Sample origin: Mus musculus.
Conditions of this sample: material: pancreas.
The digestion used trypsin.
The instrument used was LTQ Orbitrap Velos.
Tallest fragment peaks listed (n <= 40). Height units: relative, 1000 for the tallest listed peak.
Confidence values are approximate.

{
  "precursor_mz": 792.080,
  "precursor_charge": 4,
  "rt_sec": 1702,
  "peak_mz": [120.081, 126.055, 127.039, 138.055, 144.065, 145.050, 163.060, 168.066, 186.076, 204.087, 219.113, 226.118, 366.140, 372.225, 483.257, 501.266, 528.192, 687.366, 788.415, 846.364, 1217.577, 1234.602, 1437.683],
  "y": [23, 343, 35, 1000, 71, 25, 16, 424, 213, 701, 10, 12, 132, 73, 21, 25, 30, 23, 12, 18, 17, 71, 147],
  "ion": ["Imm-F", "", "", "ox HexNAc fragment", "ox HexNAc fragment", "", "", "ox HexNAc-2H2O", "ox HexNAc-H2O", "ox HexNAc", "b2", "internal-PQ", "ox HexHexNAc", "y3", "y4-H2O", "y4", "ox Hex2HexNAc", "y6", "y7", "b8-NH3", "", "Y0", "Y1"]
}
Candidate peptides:
  FANNTSVEPQK carrying about 1931 Da of N-glycan of unsettled composition | highly likely, 90%
Precursor neutral mass: 3164.291 Da